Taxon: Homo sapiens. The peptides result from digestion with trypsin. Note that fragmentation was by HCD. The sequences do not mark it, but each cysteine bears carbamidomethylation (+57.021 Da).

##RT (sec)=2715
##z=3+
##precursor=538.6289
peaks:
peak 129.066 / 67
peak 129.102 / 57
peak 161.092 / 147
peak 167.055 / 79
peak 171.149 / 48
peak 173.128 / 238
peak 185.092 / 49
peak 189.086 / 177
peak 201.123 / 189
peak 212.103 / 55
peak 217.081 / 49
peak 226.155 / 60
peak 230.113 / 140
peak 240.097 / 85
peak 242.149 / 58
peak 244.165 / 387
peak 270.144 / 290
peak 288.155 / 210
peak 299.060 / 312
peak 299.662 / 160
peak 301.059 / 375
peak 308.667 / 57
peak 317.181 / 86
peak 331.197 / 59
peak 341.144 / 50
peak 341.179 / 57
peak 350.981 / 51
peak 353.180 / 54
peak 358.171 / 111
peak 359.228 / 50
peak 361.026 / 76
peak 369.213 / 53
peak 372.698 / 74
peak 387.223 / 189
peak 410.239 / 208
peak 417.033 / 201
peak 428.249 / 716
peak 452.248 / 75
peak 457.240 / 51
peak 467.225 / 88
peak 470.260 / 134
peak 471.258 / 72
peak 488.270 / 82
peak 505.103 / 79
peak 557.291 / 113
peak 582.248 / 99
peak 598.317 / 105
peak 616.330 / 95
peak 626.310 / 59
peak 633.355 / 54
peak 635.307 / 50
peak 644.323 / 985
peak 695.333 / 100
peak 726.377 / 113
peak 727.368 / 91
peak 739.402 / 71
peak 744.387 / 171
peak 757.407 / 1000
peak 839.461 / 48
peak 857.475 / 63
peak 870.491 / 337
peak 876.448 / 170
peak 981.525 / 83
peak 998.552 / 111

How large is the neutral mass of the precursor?
1612.865 Da. Working: subtract the proton mass 1.00728 from the m/z, then multiply by 3.

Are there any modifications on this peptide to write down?
Modifications to report: none.

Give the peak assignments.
[(244.165, "y2"), (331.197, "y3"), (428.249, "y4"), (557.291, "y5"), (644.323, "y6"), (757.407, "y7"), (870.491, "y8"), (998.552, "y9"), (189.086, "b2"), (288.155, "b3"), (387.223, "b4"), (488.270, "b5"), (616.330, "b6"), (744.387, "b7"), (857.475, "b8"), (129.102, "y1-H2O"), (226.155, "y2-H2O"), (410.239, "y4-H2O"), (626.310, "y6-H2O"), (739.402, "y7-H2O"), (981.525, "y9-NH3"), (270.144, "b3-H2O"), (369.213, "b4-H2O"), (470.260, "b5-H2O"), (598.317, "b6-H2O"), (726.377, "b7-H2O"), (839.461, "b8-H2O"), (161.092, "a2"), (359.228, "a4"), (173.128, "int(VT-CO)"), (185.092, "int(PS)"), (201.123, "int(VT)"), (212.103, "int(TQ-H2O)"), (217.081, "int(SE)"), (230.113, "int(TQ)"), (242.149, "int(QL)"), (358.171, "int(TQQ)"), (457.240, "int(VTQQ)"), (471.258, "int(TQQL)")]

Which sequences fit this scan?
TSVVTQQLLSEPSPK
Conf.: very high

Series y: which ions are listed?
y2, y3, y4, y5, y6, y7, y8 and y9.

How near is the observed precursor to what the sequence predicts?
The error is -1.4 ppm relative to the theoretical m/z of 538.6297.

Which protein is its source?
Lipid transferase CIDEC (CIDEC, Q96AQ7), residues 24 to 38.